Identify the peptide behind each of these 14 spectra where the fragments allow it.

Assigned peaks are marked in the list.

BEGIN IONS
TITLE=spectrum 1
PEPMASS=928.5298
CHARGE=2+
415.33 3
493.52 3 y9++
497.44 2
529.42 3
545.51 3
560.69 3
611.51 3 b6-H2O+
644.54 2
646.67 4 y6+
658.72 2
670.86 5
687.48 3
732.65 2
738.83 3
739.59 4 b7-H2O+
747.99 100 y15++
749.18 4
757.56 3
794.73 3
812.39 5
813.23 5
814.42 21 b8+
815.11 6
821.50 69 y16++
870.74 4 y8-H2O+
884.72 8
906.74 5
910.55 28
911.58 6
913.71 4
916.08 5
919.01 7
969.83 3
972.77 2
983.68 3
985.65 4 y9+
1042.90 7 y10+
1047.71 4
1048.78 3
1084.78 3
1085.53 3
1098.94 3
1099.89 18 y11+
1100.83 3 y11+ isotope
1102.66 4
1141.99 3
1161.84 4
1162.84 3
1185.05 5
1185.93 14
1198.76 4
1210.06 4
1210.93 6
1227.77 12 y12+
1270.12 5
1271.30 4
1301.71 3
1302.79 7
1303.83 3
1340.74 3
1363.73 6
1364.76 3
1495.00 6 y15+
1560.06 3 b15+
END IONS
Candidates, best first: {"TIFPGIQGGPLEHVIAAK[Label:13C(6)15N(2)]": "confident"}
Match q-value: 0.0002
Precursor neutral mass: 1855.045 Da

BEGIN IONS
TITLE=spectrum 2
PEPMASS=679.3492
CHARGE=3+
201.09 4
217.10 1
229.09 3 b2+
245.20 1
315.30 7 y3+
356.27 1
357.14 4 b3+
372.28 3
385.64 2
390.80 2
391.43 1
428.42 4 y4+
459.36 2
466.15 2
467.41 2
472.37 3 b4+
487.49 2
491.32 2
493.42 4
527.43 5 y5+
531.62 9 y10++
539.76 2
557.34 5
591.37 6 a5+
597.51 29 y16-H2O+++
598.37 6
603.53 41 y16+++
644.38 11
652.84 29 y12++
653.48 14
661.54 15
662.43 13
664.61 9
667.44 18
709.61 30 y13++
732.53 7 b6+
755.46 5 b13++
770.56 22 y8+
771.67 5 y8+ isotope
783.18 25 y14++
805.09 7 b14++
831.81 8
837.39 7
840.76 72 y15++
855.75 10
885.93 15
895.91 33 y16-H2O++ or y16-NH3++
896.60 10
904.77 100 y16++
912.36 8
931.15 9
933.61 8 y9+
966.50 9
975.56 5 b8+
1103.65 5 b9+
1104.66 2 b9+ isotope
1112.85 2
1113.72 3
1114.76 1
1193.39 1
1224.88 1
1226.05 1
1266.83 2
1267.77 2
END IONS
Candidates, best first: {"DIQDFINEKYN[Deamidated]GAVIPAK": "fairly confident"}
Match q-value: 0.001
Precursor neutral mass: 2035.026 Da

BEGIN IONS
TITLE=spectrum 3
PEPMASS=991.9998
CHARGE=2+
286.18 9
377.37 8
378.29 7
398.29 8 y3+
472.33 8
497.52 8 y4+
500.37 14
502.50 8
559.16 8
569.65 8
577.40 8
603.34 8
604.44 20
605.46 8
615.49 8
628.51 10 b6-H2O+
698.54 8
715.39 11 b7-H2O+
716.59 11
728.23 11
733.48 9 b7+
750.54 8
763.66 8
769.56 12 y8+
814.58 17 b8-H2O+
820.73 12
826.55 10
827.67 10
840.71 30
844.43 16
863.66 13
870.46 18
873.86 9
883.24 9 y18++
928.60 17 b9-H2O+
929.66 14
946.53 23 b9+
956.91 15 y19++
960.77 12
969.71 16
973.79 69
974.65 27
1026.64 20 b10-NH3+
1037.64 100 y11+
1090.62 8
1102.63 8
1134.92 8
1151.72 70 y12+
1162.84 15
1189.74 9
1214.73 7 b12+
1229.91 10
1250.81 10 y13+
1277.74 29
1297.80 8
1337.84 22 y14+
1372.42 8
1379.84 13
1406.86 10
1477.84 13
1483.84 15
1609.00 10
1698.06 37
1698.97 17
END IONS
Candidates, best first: {"AFQIDASVNPGNSGGAVVNR[Label:13C(6)15N(4)]": "fairly confident"}
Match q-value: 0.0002
Precursor neutral mass: 1981.985 Da

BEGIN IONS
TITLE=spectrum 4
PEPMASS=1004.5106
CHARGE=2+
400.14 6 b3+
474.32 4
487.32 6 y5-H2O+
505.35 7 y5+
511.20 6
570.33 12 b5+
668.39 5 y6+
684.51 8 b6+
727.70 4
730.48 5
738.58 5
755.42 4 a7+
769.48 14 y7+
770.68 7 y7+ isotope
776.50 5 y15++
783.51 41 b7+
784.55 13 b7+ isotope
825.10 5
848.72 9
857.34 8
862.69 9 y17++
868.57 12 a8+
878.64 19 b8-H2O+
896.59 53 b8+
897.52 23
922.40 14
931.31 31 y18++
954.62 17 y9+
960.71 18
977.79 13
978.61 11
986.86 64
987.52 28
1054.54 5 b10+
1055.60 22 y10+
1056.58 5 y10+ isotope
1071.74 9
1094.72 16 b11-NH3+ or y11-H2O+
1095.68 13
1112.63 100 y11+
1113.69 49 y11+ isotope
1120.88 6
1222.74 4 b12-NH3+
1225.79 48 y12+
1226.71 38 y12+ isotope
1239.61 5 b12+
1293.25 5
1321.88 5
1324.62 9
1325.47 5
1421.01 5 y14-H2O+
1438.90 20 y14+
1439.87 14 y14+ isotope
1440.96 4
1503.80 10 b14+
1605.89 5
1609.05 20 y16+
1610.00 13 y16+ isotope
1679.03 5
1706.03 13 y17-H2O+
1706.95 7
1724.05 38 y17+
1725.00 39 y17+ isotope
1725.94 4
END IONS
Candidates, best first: {"FHN[Deamidated]GINVIGTGQTYTSGIK": "confident"}
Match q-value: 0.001
Precursor neutral mass: 2007.007 Da

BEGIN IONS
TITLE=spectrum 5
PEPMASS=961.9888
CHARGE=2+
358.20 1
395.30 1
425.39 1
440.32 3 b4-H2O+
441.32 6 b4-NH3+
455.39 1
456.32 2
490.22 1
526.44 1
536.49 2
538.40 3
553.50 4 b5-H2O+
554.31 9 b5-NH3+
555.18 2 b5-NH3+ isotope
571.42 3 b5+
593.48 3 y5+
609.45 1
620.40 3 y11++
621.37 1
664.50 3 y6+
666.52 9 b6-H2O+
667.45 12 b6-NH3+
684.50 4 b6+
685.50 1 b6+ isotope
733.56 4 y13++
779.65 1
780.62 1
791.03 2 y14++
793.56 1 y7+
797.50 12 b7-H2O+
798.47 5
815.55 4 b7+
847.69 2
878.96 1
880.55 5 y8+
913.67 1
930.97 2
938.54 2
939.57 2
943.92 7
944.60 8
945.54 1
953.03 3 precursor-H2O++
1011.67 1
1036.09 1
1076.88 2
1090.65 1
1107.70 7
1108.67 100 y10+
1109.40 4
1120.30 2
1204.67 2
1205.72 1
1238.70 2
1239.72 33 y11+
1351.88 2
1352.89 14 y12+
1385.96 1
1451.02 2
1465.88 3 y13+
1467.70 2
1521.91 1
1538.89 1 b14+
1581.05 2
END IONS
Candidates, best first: {"QTIDLLMPMSEAHASLR[Label:13C(6)15N(4)]": "confident"}
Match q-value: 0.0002
Precursor neutral mass: 1921.963 Da

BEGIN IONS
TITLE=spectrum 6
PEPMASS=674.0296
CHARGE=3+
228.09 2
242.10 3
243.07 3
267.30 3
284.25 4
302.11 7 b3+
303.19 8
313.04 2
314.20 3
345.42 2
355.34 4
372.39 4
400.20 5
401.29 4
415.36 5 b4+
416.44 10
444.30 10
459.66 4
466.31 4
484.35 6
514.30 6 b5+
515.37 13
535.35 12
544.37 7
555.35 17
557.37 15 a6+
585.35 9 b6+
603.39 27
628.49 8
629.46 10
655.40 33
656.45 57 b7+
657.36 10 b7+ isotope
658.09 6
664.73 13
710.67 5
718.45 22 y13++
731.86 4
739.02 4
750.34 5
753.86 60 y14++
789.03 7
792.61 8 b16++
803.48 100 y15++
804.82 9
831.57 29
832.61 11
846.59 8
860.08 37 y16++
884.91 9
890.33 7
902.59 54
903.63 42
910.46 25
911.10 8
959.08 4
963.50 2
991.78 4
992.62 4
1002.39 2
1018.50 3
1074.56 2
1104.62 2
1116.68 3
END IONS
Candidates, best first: {"DGEIVAAPVLALSLSFDHR[Label:13C(6)15N(4)]": "tentative"}
Precursor neutral mass: 2019.067 Da

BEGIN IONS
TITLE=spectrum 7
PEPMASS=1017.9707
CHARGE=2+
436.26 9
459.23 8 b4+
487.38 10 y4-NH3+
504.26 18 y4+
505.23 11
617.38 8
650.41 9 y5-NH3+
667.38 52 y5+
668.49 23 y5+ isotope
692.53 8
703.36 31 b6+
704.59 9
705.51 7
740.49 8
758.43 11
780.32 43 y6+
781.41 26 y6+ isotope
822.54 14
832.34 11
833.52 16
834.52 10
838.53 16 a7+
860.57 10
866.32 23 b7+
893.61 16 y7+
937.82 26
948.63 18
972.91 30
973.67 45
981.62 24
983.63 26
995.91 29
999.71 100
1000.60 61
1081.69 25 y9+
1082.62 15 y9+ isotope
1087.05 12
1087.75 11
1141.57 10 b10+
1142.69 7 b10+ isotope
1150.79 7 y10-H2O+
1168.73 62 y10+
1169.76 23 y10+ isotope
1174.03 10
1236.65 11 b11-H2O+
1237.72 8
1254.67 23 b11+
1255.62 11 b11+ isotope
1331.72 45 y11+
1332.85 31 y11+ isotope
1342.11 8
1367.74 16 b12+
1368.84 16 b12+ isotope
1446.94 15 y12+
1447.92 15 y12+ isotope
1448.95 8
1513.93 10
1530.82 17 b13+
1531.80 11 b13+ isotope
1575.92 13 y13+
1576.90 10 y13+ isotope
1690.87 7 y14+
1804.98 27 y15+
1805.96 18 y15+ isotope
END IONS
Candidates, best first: {"TKNDEDYSSTILYNNEK at M+1": "confident"}
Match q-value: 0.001
Precursor neutral mass: 2033.927 Da (M+1 peak)

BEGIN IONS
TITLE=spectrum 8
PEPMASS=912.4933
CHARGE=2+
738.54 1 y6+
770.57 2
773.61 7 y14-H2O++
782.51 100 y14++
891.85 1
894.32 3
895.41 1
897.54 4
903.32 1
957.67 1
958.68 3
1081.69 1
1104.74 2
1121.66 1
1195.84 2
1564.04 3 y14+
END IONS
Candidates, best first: {"FIPGTLNTEIYDSIIK": "fairly confident"}
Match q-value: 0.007
Precursor neutral mass: 1822.972 Da

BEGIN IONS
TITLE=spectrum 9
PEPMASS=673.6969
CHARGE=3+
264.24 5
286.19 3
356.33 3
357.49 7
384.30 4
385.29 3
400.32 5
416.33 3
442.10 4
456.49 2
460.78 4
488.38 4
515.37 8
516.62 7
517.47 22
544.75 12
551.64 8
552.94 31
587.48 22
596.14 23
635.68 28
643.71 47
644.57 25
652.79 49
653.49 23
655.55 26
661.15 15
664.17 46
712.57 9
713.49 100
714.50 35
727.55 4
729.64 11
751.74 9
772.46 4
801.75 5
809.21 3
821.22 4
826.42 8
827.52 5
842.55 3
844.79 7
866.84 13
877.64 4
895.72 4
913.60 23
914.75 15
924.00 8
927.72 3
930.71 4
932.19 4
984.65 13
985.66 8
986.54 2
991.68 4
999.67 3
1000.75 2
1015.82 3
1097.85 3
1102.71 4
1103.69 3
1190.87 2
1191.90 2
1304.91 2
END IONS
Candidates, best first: no reliable match
Precursor neutral mass: 2018.069 Da

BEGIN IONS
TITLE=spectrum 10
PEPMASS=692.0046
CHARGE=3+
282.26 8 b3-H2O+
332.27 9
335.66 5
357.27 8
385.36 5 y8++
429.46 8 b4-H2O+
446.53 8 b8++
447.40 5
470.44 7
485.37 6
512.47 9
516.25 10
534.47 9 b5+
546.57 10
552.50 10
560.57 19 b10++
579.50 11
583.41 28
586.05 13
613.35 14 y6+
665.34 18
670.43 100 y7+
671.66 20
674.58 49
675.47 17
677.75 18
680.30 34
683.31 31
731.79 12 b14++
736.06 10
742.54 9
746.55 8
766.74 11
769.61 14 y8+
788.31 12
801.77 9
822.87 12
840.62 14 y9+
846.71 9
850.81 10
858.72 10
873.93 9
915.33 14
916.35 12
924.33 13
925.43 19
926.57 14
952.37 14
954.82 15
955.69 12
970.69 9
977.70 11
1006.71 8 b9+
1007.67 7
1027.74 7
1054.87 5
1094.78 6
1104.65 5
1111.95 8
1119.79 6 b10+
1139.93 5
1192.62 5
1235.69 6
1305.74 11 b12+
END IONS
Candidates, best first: {"ISVFSENNDIDAVGAC[Carbamidomethyl]VGAK[Label:13C(6)15N(2)]": "fairly confident"}
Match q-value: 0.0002
Precursor neutral mass: 2072.992 Da

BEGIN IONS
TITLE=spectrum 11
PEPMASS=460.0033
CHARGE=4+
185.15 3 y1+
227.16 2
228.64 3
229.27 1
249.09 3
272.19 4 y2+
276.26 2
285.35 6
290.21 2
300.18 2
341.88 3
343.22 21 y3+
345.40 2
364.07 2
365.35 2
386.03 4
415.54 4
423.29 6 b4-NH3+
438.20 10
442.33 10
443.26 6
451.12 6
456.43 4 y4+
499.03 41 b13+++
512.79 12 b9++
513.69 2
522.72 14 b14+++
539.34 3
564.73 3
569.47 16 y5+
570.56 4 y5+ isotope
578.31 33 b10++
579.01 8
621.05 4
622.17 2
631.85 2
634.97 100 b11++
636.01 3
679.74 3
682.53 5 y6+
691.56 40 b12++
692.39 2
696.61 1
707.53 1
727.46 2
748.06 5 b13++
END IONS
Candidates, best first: {"K[Label:13C(6)15N(2)]FGVHGENFMILLASR[Label:13C(6)15N(4)]": "fairly confident"}
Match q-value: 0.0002
Precursor neutral mass: 1835.984 Da

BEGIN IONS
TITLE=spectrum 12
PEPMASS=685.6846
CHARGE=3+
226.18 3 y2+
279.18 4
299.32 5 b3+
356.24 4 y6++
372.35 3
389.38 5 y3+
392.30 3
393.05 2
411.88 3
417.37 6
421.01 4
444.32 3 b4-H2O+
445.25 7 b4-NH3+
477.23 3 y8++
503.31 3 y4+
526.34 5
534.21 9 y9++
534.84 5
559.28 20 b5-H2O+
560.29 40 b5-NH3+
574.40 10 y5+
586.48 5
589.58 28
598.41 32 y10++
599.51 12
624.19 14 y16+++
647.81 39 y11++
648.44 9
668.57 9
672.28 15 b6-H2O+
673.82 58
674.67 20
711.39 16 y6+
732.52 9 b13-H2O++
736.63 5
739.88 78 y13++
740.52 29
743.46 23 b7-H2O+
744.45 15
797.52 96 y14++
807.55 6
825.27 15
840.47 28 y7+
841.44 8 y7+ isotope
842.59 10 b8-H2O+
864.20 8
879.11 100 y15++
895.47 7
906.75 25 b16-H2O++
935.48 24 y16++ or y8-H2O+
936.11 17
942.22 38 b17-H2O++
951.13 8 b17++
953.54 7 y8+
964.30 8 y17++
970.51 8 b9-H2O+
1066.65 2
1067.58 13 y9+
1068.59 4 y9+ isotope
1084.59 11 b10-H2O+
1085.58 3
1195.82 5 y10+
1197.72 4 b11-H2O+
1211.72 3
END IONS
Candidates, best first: {"QGIYDIAVQNIEHANYAK[Label:13C(6)15N(2)]": "confident"}
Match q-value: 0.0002
Precursor neutral mass: 2054.032 Da

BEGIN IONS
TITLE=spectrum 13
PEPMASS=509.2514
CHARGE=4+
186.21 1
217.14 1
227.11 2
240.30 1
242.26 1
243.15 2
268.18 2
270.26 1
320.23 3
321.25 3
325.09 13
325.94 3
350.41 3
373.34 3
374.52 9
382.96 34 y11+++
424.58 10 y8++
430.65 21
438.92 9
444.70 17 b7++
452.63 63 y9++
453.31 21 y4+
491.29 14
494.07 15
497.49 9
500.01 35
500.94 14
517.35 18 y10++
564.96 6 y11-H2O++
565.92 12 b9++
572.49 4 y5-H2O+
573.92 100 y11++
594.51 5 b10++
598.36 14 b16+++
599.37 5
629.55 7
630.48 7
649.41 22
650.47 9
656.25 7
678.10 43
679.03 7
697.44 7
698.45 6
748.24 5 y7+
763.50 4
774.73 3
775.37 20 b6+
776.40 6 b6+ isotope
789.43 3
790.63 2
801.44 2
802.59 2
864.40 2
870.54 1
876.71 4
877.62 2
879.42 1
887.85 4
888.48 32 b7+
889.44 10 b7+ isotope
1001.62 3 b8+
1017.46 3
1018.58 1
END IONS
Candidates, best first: {"VEHYDMIIEGVGTHPNSK[Label:13C(6)15N(2)]": "fairly confident"}
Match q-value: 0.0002
Precursor neutral mass: 2032.976 Da

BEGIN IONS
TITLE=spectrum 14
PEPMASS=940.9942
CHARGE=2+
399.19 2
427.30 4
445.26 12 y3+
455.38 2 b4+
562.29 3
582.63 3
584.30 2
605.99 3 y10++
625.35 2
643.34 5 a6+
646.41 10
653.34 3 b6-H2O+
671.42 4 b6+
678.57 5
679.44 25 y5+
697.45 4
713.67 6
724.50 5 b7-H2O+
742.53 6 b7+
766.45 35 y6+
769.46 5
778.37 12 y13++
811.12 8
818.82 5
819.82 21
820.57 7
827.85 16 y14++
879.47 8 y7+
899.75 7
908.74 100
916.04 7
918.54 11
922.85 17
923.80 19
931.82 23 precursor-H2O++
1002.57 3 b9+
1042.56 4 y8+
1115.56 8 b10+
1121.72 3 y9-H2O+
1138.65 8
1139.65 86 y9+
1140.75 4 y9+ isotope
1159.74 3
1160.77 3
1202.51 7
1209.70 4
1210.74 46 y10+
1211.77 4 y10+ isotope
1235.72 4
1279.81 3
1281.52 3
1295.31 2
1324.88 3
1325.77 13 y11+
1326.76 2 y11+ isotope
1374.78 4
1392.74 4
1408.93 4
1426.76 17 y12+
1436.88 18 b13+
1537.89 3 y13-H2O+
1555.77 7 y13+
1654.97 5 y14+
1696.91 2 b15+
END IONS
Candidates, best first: {"LLVETDAPYLSPHPYR[Label:13C(6)15N(4)]": "confident"}
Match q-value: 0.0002
Precursor neutral mass: 1879.974 Da

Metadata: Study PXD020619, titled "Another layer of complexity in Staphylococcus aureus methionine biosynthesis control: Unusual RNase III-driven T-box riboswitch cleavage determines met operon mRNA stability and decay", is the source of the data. Sample from Staphylococcus aureus subsp. aureus str. Newman. Cleavage enzyme: trypsin. Fragment masses are of low resolution, good to about 0.5 m/z.